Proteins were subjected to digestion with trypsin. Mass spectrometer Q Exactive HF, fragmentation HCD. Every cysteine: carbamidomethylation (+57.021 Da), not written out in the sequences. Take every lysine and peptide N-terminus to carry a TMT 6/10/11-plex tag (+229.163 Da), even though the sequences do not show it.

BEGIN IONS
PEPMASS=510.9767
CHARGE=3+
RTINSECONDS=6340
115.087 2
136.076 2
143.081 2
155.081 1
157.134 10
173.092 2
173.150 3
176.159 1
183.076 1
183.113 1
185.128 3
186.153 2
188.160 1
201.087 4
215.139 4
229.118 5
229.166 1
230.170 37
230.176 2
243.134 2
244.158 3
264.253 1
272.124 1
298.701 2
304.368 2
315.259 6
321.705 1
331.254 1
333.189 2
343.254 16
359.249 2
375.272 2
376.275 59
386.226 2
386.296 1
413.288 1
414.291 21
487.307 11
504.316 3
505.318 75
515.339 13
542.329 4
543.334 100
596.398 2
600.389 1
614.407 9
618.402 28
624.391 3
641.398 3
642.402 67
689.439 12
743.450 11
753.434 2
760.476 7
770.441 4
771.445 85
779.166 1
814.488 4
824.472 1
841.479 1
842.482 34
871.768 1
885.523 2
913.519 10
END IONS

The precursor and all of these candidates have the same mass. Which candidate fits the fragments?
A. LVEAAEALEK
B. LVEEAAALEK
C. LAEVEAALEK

(C)
Matched ions (b and y): 8 for A, 9 for B and 12 for C.

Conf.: 99%
Explained peaks: y1+ at 376.275, y2+ at 505.318, y3+ at 618.402, y4+ at 689.439, y5+ at 760.476, b1+ at 343.254, b2+ at 414.291, b3+ at 543.334, b4+ at 642.402, b5+ at 771.445, b6+ at 842.482, b7+ at 913.519, y1-NH3+ at 359.249, y2-H2O+ at 487.307, y2-H2O++ at 244.158, y3-H2O+ at 600.389, y5-NH3+ at 743.450, b4-H2O+ at 624.391, b5-H2O+ at 753.434, b6-H2O+ at 824.472, a1+ at 315.259, a2+ at 386.296, a3+ at 515.339, a4+ at 614.407, a6+ at 814.488, a7+ at 885.523, internal AA-CO at 115.087, internal AA at 143.081, internal AL-CO at 157.134, internal AE-CO at 173.092, internal AE-H2O at 183.076, internal AL at 185.128, internal AE at 201.087, internal LE-CO at 215.139, internal EV at 229.118, internal LE at 243.134, internal EAA at 272.124, tag ion at 230.170